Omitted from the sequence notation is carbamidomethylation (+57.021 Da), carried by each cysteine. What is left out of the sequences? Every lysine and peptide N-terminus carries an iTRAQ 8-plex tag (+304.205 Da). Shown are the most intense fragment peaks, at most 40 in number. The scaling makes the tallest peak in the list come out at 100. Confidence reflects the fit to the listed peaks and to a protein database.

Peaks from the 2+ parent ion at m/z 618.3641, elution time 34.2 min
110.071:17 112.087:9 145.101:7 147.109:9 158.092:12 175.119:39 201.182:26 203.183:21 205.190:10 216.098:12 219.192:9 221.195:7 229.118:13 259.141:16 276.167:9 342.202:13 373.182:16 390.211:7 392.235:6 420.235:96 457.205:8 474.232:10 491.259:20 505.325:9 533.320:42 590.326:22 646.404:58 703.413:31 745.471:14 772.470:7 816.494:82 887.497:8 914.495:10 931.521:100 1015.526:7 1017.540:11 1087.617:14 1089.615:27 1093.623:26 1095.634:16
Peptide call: DLLVTNTR, probability 99%
Modified residues: only the fixed ones; Error: -4.2 ppm; Intensity explained: 58%; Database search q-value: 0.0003; Protein match: Receptor-type tyrosine-protein phosphatase alpha (PTPRA, A0A452F1J7); Location: 686-693; Order not fixed by the main ion series: none
Interpreted peaks: 112.087 -> R-NH3 immonium, 158.092 -> y_1-NH3, 175.119 -> y_1, 216.098 -> internal TN, 259.141 -> y_2-NH3, 276.167 -> y_2, 373.182 -> y_3-NH3, 390.211 -> y_3, 420.235 -> b_1, 474.232 -> y_4-NH3, 491.259 -> y_4, 505.325 -> a_2, 533.320 -> b_2, 590.326 -> y_5, 646.404 -> b_3, 703.413 -> y_6, 745.471 -> b_4, 816.494 -> y_7

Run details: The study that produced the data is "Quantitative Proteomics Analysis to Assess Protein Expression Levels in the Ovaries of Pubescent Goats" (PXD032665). The specimen is from Capra hircus. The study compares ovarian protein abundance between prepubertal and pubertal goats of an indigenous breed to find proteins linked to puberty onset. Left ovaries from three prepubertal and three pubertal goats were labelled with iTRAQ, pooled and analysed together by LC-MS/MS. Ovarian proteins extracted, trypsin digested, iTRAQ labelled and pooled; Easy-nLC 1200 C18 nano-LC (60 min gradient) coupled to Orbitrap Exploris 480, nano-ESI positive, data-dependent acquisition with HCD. Sample details: strain: Anhui white goat; material: ovary; itraq mix: prepubertal and pubertal ovaries. The digestion used trypsin.